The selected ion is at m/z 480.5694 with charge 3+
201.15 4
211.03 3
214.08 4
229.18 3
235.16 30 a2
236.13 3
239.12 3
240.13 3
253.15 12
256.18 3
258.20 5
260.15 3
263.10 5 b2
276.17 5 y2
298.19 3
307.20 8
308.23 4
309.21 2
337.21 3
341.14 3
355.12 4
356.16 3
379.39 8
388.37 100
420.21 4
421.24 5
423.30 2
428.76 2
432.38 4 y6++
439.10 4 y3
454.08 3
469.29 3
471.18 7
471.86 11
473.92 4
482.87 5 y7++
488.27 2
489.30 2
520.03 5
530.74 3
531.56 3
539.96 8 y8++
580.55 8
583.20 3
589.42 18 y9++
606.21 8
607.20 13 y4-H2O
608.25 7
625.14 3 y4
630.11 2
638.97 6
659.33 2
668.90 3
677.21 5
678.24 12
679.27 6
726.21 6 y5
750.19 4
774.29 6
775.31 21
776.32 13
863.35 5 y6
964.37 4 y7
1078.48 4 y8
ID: YVVNTHTWYEK
Confidence in the match: 0.99
Alternatives: none
Theoretical neutral mass: 1438.6881 Da
Error: -1.2 ppm
Explained intensity: 24%
Cleavages seen: 8 of 10
From protein: Uncharacterized protein YxnB (yxnB, O34704)
Precursor neutral mass: 1438.686 Da

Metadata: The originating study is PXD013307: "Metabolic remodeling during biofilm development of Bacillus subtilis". In terms of species, the sample is from Bacillus subtilis subsp. subtilis NCIB 3610 = ATCC 6051 = DSM 10. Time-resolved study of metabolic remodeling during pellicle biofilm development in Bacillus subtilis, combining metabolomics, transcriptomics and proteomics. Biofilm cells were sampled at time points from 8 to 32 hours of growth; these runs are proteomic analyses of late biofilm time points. Sample conditions: strain: NCIB 3610; material: pellicle biofilm cells; time: 32 h. Peptides were generated by digestion with trypsin. The experiment used HCD for fragmentation. Expect fragment mass errors of up to 0.5 m/z.